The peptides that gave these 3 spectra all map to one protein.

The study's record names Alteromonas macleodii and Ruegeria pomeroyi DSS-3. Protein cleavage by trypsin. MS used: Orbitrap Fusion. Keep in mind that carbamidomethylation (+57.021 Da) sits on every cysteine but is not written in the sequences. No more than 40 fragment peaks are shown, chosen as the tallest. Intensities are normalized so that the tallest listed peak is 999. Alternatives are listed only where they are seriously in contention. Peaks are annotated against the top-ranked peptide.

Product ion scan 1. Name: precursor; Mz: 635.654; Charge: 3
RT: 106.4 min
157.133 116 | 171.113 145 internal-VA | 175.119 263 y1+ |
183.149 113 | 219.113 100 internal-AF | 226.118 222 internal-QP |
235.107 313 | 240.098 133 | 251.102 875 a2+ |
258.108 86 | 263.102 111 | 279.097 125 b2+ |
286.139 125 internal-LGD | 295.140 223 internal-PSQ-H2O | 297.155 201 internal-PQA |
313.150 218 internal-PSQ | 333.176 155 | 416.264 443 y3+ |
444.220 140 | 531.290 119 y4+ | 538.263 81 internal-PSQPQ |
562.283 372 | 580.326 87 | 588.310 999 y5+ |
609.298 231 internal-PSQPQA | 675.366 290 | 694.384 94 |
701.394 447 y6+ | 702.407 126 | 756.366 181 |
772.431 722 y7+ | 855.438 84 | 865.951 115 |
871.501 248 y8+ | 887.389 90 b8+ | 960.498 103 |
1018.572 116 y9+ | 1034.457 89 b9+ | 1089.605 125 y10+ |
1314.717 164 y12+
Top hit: DYPSQPQAFVALGDLQR (99%)
Probably mixed in: DFEQQYMDGLITQGEK/3 at m/z 634.63, with 263.102 [b2+], 333.176 [y3+], 562.283 [y5+], 675.366 [y6+], 960.498 [y9+]

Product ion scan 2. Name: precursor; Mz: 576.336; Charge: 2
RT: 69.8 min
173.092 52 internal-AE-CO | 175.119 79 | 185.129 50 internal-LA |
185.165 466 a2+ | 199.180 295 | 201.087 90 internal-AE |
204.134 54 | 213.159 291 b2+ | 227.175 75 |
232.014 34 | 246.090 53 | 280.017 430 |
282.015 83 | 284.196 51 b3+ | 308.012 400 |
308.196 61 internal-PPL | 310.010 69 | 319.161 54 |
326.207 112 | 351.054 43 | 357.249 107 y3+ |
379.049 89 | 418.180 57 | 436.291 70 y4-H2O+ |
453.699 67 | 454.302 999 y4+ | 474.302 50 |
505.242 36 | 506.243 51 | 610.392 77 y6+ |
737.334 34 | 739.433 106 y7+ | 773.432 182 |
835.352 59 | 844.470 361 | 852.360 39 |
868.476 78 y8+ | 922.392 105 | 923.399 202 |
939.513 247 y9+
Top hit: VLAEEGVPPLK (99%)

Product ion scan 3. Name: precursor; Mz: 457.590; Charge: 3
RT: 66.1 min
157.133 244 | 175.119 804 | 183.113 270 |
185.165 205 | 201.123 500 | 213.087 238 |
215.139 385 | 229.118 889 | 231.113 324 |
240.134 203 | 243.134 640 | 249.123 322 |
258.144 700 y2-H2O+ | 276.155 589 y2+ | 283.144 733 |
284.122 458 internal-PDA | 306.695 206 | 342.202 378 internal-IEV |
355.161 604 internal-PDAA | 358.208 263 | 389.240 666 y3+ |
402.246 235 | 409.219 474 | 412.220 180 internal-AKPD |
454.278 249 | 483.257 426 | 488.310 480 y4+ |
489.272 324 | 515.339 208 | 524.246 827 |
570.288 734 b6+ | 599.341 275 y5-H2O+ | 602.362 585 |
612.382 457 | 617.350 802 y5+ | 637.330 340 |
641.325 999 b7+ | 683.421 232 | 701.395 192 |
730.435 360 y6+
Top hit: SAKPDAAIEVLEK (99%)

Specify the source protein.
TPR domain protein (SPO0317, Q5LX99, Ruegeria pomeroyi).

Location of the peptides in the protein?
SAKPDAAIEVLEK (379-391), DYPSQPQAFVALGDLQR (395-411), VLAEEGVPPLK (596-606).

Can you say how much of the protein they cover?
The protein has 611 residues and they cover 41 of them (7%).